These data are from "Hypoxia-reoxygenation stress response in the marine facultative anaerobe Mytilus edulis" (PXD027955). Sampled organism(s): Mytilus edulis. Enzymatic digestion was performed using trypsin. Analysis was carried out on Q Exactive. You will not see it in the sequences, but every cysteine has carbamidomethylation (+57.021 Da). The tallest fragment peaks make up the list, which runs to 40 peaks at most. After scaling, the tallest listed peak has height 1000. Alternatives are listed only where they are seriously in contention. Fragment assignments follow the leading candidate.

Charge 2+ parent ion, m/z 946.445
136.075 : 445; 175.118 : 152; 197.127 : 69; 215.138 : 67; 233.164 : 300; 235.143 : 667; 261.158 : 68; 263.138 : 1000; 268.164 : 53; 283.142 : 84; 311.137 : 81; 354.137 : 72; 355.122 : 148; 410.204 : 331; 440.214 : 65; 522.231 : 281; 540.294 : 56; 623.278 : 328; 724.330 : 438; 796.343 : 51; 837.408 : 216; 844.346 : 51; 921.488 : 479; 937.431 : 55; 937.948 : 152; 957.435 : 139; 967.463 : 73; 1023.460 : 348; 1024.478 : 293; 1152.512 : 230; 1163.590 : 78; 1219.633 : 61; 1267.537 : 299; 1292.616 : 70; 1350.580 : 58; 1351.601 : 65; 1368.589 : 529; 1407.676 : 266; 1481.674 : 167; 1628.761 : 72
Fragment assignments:
  175.118 y1
  540.294 y4
  921.488 y8
  1163.590 y10
  1292.616 y11
  1407.676 y12
  354.137 b3-H2O
  355.122 b3-NH3
  1481.674 b13-H2O
  1628.761 b14-H2O
  937.431 p-H2O++
  937.948 p-NH3++
Interpretation: QENIDENQPANVFFAR
Match confidence: strong
Could also be: none close
Elemental formula: C82H122N24O28
Monoisotopic mass: 1890.8860 Da
Backbone bonds with an ion: 6 of 15
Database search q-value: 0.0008
Protein: Phosphoacetylglucosamine mutase (MEDL_64208, A0A8S3VCR9)
Protein's organism: Mytilus edulis
Precursor neutral mass: 1890.875 Da
Order taken from the database: Q1-I4, N7-Q8, P9-V12, F13-A15
Probably mixed in: VYFITDEGELTTGCSAK, 2+, precursor 945.94. Ions: b2 263.138, b3 410.204, y5 522.231, y6 623.278, y7 724.330, y8 837.408, y11 1152.512, y12 1267.537, y13 1368.589